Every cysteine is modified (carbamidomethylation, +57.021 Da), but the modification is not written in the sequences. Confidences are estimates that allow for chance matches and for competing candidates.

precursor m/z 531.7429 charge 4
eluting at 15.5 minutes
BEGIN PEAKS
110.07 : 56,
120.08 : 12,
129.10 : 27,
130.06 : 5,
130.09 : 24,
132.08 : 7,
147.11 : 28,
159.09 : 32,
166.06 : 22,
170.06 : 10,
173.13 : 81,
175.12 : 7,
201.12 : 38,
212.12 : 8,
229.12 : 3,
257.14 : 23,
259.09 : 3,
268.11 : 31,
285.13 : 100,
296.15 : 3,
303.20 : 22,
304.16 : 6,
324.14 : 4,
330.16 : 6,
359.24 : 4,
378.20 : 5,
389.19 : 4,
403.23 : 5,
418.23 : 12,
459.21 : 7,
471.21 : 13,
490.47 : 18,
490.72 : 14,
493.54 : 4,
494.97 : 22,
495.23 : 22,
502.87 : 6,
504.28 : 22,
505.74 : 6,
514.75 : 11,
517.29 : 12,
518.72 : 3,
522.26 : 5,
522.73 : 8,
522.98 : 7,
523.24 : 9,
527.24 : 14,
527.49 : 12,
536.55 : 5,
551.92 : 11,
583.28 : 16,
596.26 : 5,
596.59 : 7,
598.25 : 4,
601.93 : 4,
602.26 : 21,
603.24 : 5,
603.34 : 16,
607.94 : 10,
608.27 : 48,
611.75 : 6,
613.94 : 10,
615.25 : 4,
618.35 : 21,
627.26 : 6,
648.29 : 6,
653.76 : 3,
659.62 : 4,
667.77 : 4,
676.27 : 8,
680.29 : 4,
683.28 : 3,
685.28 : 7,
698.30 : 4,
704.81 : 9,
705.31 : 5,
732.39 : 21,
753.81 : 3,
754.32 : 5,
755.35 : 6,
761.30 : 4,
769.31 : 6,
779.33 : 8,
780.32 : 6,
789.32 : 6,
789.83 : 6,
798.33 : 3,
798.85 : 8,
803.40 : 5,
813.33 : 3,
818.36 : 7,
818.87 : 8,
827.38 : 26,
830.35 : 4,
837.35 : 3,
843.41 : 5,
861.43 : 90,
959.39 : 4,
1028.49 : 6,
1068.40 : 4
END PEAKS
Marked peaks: 147.11 = y1 +K; 303.20 = y3 +GV; 418.23 = y4 +D; 517.29 = y5 +V; 618.35 = y6 +T; 378.20 = y7^2 +H; 1028.49 = y10 +GSE; 514.75 = y10^2; 583.28 = y11^2 +H; 389.19 = y11^3; 704.81 = y13^2 +NE; 755.35 = y14^2 +T; 798.85 = y15^2 +S; 827.38 = y16^2 +G; 551.92 = y16^3; 613.94 = y17^3 +W; 659.62 = y18^3 +H; 494.97 = y18^4; 285.13 = b2 +FH; 471.21 = b3 +W; 615.25 = b5 +GS; 830.35 = b7 +TN; 959.39 = b8 +E; 685.28 = b12^2; 753.81 = b13^2 +H; 502.87 = b13^3; 536.55 = b14^3 +T; 129.10 = y1-H2O; 130.09 = y1-NH3; 505.74 = y10-H2O^2; 818.36 = y16-H2O^2; 818.87 = y16-NH3^2; 698.30 = b6-H2O; 813.33 = b7-NH3; 611.75 = b11-H2O^2; 676.27 = b12-H2O^2; 257.14 = a2; 527.24 = prec-H2O^4; 527.49 = prec-NH3^4; 173.13 = internal TV-CO; 201.12 = internal TV; 296.15 = internal HW-CO; 324.14 = internal HW; 110.07 = H immonium; 120.08 = F immonium; 159.09 = W immonium; 495.23 = y18^4 M+1
Peptide matches:
#1 FHWGSTNEHGSEHTVDGVK - 99%
Modified residues: none | Molecular formula: C92H130N28O31 | Mass error: -1.5 ppm | Share of listed intensity explained: 59% | Neutral mass: 2122.942 Da | Peptide ends: one end was not made by the enzyme | Order taken from the database: G10-E12, G17-V18

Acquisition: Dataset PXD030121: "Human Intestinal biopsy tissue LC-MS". Sample from Homo sapiens. Sample conditions: material: colon biopsy tissue; clinical group: severe ulcerative colitis; treatment: none (no infliximab history). Peptides were generated by digestion with trypsin. Instrument: Orbitrap Exploris 480, HCD.